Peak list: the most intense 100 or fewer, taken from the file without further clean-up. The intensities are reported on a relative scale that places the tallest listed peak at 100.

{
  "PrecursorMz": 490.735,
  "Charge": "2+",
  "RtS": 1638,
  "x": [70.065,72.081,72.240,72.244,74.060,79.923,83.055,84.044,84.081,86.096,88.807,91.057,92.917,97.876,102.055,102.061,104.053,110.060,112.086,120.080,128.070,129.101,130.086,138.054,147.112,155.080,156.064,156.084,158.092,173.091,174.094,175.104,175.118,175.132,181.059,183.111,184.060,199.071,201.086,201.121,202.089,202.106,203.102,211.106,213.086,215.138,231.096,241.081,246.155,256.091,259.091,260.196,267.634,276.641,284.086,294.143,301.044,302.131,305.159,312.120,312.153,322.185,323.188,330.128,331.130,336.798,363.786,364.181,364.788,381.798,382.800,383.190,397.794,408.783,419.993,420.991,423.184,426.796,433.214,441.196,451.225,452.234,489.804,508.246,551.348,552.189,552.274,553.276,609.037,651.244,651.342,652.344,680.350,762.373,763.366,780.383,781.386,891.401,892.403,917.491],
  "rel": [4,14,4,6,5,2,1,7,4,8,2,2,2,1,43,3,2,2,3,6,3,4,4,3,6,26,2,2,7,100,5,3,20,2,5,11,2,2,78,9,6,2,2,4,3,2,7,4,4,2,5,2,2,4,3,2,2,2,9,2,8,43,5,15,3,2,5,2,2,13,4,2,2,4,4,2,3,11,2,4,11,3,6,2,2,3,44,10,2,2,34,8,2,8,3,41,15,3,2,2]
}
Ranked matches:
- AEEVTEFR (confidence 0.99)
Chemical formula: C42H65N11O16
Intensity explained: 72%
Cleavages seen: 6 of 7
Observed mass: 979.455 Da
Residues the ladder does not order: A1-E2
Peak assignments: 72.081 is immonium V; 74.060 is immonium T; 84.044 is immonium E-H2O; 102.055 is immonium E; 112.086 is immonium R-NH3; 120.080 is immonium F; 158.092 is y1-NH3; 173.091 is a2; 174.094 is a2 isotope; 175.118 is y1; 183.111 is int. VT-H2O; 201.086 is b2; 201.121 is int. VT; 202.089 is b2 isotope; 203.102 is int. TE-CO; 213.086 is int. TE-H2O; 231.096 is int. TE; 241.081 is int. EE-H2O; 259.091 is int. EE; 267.634 is y4-H2O++; 276.641 is y4++; 302.131 is a3; 305.159 is y2-NH3; 312.120 is b3-H2O; 322.185 is y2; 323.188 is y2 isotope; 330.128 is b3; 331.130 is b3 isotope; 433.214 is y3-H2O; 451.225 is y3; 552.274 is y4; 553.276 is y4 isotope; 651.342 is y5; 652.344 is y5 isotope; 762.373 is y6-H2O; 780.383 is y6; 781.386 is y6 isotope

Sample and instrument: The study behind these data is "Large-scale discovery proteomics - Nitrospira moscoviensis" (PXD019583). This one is from Nitrospira moscoviensis. The sample: run type: fraction series; strain: M-1; genome: NZ_CP011801.1; material: cells; medium: NOB mineral salts medium with nitrite; setting: membrane bioreactor, steady state; extract: soluble protein fraction, high pH reversed-phase fractionated; fraction: high pH fraction 1. Digest: trypsin. The instrument in this experiment was Q Exactive.